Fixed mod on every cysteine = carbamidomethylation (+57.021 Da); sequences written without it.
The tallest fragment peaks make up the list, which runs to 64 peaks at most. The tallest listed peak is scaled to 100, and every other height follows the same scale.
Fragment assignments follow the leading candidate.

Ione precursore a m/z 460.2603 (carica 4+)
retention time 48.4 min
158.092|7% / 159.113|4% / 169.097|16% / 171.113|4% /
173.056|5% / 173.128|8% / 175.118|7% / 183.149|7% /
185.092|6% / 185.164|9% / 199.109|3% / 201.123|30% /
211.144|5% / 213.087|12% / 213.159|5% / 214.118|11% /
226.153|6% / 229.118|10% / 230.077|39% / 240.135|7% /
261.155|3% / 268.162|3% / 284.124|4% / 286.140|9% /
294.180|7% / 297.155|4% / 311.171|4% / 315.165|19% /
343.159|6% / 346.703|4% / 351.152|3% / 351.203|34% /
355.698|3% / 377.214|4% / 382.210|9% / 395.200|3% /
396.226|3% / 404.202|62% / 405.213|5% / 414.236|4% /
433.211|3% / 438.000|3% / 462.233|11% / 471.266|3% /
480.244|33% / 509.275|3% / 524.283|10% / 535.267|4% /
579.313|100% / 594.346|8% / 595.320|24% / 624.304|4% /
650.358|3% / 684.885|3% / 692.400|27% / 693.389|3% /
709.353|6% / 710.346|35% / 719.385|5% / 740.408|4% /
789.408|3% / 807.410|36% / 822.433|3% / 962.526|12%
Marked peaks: 169.097 is b2, 962.526 is y8, 382.210 is b5, 594.346 is y10²⁺, 240.135 is b3, 311.171 is b4, 624.304 is y5, 261.155 is y2, 684.885 is y12-NH3²⁺, 509.275 is y4, 693.389 is y12²⁺
Candidate peptides: {"APAAAAPTPKPLKDTFNK": "very likely, 90%"}
Theoretical neutral mass: 1837.0098 Da
Precursor error: +1.3 ppm
Bond coverage: 10 of 17
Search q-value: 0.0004
Protein match: Histone-like DNA-binding protein (Rmet_4742, Q1LE22)
Neutral mass: 1837.012 Da
Order not fixed by the main ion series: A1-P2, P7-T8, P9-K10, P11-K13, T15-F16, N17-K18

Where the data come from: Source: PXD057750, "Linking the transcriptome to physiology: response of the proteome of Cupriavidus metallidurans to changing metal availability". The sample is from Cupriavidus metallidurans CH34. Enzymatic digestion was performed using trypsin. The instrument was Orbitrap Exploris 480, and the fragmentation method was HCD.